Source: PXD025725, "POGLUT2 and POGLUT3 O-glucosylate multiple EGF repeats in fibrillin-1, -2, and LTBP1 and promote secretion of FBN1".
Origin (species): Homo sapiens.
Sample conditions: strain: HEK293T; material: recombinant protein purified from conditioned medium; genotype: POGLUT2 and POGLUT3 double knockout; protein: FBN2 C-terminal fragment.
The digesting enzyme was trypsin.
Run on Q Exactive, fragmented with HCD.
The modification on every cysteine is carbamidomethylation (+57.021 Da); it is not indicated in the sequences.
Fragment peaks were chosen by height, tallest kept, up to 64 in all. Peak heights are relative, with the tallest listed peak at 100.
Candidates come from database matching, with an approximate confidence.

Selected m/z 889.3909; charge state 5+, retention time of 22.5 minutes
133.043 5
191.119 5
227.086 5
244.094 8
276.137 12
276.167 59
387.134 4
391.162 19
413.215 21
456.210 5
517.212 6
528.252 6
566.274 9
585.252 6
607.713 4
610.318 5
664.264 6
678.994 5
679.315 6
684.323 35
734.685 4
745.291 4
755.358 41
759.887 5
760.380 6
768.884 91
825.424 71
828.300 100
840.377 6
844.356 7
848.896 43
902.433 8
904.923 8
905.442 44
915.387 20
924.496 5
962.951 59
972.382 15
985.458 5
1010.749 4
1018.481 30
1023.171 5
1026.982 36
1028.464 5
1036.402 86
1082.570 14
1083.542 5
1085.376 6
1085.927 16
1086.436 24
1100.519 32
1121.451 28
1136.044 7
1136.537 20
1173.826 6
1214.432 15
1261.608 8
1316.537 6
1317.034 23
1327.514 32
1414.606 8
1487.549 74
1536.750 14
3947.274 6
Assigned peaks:
768.88	y(14)²⁺
825.42	y(7)
962.95	y(17)²⁺
276.17	y(2)
905.44	y(16)²⁺
848.90	y(15)²⁺
1026.98	y(18)²⁺
684.32	internal PKDDEV
1100.52	y(19)²⁺
1018.48	y(18)-NH3²⁺
413.22	y(7)²⁺
391.16	internal FQD
1082.57	y(10)
1536.75	y(14)
276.14	internal FQ
566.27	y(15)³⁺
244.09	internal QD
1136.04	y(20)²⁺
1173.83	b(31)³⁺
760.38	y(14)-NH3²⁺
585.25	internal PKDDE
840.38	y(15)-NH3²⁺
517.21	internal QDLC
528.25	y(4)
456.21	internal PKDD
133.04	Imm-C(cam)
924.50	y(8)
985.46	y(26)³⁺
759.89	y(14)-H2O²⁺
610.32	y(11)²⁺
387.13	internal PCE
Ranked matches:
#1 MPGEGWGDPCELCPKDDEVAFQDLCPYGHGTVPSLHDTR | very likely, 90%
Modifications: only the fixed ones; Formula: C190H280N52O64S4; Calculated mass: 4441.9137 Da; Share of listed intensity explained: 52%; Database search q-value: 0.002; Protein: Fibrillin-2 (FBN2, P35556); Measured neutral mass: 4441.918 Da